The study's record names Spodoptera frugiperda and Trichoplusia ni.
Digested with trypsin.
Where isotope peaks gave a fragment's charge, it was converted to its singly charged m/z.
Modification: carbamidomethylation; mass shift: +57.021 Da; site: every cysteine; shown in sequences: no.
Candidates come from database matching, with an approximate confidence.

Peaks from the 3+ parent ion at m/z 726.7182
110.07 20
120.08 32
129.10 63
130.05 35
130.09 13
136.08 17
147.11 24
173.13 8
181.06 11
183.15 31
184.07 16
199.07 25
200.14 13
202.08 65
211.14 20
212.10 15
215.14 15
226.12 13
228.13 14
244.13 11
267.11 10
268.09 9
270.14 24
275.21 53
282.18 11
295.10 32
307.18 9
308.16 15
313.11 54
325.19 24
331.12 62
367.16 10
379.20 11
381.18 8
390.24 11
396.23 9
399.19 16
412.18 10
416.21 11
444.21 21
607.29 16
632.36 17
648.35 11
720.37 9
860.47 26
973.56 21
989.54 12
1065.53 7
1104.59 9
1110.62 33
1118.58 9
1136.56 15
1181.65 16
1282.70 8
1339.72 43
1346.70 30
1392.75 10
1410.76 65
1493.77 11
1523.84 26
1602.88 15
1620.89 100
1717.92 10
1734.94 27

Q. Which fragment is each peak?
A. 147.11 [y1 +K], 275.21 [y2 +K], 390.24 [y3 +D], 632.36 [y5 +EL], 860.47 [y7 +LD], 973.56 [y8 +L], 1110.62 [y9 +H], 1181.65 [y10 +A], 1282.70 [y11 +T], 1339.72 [y12 +G], 1410.76 [y13 +A], 1523.84 [y14 +L], 1620.89 [y15 +P], 1734.94 [y16 +N], 130.05 [b1 +(+42.01)-S], 331.12 [b3 +SN], 444.21 [b4 +I], 129.10 [y1-H2O], 130.09 [y1-NH3], 1392.75 [y13-H2O], 1602.88 [y15-H2O], 1717.92 [y16-NH3], 199.07 [b2-H2O], 313.11 [b3-H2O], 416.21 [a4], 183.15 [PL-CO internal], 184.07 [SN-H2O internal], 200.14 [NI-CO internal], 202.08 [SN internal], 211.14 [PL internal], 212.10 [NP internal], 228.13 [NI internal], 244.13 [DK internal], 282.18 [PLA internal], 325.19 [INP internal], 396.23 [NPLA internal], 110.07 [imm H]

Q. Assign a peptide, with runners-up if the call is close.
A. (+42.01)-SSNINPLAGTAHLLDELDKK 0.99

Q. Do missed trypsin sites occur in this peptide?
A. missed=1; after K19.

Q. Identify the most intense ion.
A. m/z 1620.89, ion y15, the last 15 residues (PLAGTAHLLDELDKK), charge 1+.

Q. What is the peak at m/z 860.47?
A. The peak at m/z 860.47 is the ion y7, which here means the last 7 residues (LDELDKK), charge 1+.

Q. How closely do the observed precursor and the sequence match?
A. With a calculated m/z of 726.7182, the error comes to 0.0 ppm.